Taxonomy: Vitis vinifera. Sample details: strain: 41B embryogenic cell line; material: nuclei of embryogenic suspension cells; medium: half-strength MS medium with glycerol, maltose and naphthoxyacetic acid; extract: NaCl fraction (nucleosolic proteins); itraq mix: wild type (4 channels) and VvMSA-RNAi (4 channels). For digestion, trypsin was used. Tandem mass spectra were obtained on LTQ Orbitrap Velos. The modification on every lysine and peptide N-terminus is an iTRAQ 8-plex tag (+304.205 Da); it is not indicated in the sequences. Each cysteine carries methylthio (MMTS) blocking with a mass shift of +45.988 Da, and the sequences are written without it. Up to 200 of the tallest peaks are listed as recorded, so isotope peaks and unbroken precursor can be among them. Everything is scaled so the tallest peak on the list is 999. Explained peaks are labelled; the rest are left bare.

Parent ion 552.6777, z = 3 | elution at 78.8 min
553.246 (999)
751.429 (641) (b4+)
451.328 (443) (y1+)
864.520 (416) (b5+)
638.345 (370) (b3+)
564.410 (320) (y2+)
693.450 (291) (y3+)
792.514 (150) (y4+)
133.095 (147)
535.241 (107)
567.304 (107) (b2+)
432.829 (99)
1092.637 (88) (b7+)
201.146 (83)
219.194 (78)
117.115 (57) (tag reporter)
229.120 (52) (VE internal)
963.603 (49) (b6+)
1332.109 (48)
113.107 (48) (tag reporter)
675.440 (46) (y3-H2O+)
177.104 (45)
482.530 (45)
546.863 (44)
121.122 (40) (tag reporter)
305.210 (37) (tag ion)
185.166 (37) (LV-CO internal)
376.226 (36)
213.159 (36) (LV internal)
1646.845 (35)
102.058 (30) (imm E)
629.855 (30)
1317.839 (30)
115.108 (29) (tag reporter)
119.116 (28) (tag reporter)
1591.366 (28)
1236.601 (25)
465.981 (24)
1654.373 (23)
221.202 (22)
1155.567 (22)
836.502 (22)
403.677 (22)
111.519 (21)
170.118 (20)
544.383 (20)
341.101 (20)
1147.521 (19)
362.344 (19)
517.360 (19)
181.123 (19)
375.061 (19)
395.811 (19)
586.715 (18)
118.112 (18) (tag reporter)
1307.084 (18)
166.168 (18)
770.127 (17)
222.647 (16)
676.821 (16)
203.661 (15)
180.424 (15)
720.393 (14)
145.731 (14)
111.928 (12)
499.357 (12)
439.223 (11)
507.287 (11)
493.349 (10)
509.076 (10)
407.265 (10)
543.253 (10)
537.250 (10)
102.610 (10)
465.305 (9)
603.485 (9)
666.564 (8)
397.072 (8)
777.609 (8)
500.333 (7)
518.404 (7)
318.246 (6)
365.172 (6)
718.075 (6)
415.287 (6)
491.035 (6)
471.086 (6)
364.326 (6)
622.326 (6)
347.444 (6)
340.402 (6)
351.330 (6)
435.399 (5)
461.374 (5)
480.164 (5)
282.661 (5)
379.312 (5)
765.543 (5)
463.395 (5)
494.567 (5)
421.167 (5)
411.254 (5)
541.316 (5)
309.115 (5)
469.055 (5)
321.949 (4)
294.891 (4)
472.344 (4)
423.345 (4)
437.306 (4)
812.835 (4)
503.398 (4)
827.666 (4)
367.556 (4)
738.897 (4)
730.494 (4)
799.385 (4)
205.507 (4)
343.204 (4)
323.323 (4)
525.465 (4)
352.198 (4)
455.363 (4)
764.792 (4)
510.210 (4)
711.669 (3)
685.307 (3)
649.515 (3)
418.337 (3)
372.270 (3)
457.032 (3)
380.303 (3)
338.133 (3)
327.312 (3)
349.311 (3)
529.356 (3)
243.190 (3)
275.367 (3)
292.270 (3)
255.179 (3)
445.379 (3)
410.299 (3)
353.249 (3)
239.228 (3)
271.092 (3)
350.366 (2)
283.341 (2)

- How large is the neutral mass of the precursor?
  Applying (m/z − 1.00728) × 3 yields 1655.011 Da.

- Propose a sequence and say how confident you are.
  FDALLVELK
Match confidence: high, 99%
Also possible: none in contention

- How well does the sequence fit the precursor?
  Using the theoretical m/z of 552.6779, one obtains an error of -0.4 ppm.